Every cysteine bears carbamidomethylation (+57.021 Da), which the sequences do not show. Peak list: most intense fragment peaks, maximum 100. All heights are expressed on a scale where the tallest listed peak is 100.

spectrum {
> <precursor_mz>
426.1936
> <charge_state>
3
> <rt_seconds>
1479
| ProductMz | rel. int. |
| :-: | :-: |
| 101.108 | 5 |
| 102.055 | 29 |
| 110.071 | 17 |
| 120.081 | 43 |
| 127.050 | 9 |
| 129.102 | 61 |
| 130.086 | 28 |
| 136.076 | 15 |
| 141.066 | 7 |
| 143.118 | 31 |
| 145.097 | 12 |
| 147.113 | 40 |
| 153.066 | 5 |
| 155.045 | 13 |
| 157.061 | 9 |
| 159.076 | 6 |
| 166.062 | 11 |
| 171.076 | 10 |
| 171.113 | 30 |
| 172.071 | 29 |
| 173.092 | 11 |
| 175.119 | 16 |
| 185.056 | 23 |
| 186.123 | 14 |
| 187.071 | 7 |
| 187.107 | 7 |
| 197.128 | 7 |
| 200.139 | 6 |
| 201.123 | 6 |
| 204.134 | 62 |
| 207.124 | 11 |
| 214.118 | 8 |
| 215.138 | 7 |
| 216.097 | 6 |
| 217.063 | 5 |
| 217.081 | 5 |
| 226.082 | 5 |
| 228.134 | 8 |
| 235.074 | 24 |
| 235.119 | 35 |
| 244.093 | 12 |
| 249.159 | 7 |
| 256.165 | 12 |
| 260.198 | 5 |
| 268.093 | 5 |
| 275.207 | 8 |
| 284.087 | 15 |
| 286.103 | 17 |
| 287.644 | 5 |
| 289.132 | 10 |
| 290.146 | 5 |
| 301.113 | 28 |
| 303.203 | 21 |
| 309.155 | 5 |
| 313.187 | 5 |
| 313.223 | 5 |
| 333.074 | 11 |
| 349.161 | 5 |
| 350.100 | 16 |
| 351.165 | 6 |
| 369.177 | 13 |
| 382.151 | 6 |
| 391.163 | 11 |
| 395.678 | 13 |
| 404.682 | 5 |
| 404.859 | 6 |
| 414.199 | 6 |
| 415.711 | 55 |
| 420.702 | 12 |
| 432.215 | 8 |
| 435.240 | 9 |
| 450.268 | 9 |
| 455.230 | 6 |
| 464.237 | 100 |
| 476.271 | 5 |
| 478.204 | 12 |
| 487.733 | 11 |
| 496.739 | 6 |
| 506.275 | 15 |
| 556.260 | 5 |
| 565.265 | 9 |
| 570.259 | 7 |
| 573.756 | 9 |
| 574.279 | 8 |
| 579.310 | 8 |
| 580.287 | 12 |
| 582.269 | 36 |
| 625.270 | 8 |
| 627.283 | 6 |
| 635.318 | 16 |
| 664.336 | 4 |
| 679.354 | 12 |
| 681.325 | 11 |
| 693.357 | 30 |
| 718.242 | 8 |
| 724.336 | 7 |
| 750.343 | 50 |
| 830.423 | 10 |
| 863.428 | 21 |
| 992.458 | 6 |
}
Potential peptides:
1) M[Oxidation]SDPHNEFVGK (prob. 0.99)
Formula: C54H81N15O19S
Precursor error: +2.8 ppm
Bond coverage: 10 of 10
Interpreted peaks: 147.113 [y1]; 204.134 [y2]; 303.203 [y3]; 450.268 [y4]; 579.310 [y5]; 693.357 [y6]; 830.423 [y7]; 415.711 [y7^2]; 464.237 [y8^2]; 565.265 [y10^2]; 235.074 [b2]; 350.100 [b3]; 129.102 [y1-18]; 130.086 [y1-17]; 186.123 [y2-18]; 187.107 [y2-17]; 455.230 [y8-18^2]; 556.260 [y10-18^2]; 171.076 [b2-64]; 217.063 [b2-18]; 286.103 [b3-64]; 404.859 [precursor-64^3]; 349.161 [int(PHN)]; 391.163 [int(NEF)]; 478.204 [int(PHNE)]; 625.270 [int(PHNEF)]; 724.336 [int(PHNEFV)]; 101.108 [immonium K]; 102.055 [immonium E]; 110.071 [immonium H]; 120.081 [immonium F]
Likely co-fragmented peptide: IGNEIDEACKK [z=3] - 171.113 [b2]; 275.207 [y2]; 414.199 [b4]; 435.240 [y3]; 506.275 [y4]; 635.318 [y5]; 750.343 [y6]; 863.428 [y7]

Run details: Sample source (organism): Marchantia polymorpha. Protein digestion was performed with trypsin. Fragment spectra were generated by HCD and measured on Q Exactive Plus.